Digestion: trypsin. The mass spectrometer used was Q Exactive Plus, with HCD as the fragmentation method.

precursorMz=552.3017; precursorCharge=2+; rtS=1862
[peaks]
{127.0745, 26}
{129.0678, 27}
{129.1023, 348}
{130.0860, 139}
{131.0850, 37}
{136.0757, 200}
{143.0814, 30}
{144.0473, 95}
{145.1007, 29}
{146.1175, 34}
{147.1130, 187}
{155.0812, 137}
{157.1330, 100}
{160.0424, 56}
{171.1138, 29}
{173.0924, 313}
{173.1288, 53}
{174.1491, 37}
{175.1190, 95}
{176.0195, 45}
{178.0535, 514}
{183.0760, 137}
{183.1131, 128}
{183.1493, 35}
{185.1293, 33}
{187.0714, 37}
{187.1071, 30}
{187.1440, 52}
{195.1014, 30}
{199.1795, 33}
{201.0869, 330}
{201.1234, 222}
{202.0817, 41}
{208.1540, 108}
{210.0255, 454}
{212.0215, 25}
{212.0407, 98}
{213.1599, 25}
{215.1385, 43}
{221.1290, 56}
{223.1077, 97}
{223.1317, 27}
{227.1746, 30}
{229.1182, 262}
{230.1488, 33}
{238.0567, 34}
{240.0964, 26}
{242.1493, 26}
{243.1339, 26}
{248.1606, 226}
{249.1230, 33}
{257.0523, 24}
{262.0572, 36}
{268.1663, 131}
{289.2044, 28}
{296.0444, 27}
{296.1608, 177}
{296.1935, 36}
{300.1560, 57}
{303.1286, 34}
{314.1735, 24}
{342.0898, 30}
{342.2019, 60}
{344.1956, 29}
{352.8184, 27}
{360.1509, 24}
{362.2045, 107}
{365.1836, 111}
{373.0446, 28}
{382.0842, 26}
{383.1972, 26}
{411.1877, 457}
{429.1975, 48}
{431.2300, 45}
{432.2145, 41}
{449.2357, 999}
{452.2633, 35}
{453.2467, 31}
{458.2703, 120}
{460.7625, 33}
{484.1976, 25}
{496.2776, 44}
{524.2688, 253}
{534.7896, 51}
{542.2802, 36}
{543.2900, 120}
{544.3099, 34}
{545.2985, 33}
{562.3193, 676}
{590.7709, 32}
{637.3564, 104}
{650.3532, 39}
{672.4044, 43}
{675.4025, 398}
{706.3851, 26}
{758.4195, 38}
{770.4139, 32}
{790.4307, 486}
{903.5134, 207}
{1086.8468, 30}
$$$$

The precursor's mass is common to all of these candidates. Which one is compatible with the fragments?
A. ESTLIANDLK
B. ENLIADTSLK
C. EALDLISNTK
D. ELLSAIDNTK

EALDLISNTK, option C. The matched b and y ions number 1 for A, 1 for B, 13 for C and 5 for D.

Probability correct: 0.99
Ion assignments: 147.1130 [y1] | 248.1606 [y2] | 362.2045 [y3] | 449.2357 [y4] | 562.3193 [y5] | 675.4025 [y6] | 790.4307 [y7] | 903.5134 [y8] | 452.2633 [y8^2] | 201.0869 [b2] | 314.1735 [b3] | 429.1975 [b4] | 542.2802 [b5] | 129.1023 [y1-H2O] | 130.0860 [y1-NH3] | 230.1488 [y2-H2O] | 344.1956 [y3-H2O] | 544.3099 [y5-H2O] | 545.2985 [y5-NH3] | 183.0760 [b2-H2O] | 296.1608 [b3-H2O] | 411.1877 [b4-H2O] | 524.2688 [b5-H2O] | 637.3564 [b6-H2O] | 173.0924 [a2] | 543.2900 [p-H2O^2] | 157.1330 [int AL-CO] | 173.1288 [int IS-CO] | 183.1131 [int IS-H2O] | 185.1293 [int AL] | 199.1795 [int LI-CO] | 201.1234 [int IS] | 202.0817 [int SN] | 227.1746 [int LI] | 229.1182 [int LD] | 300.1560 [int ALD] | 303.1286 [int SNT] | 342.2019 [int LDL]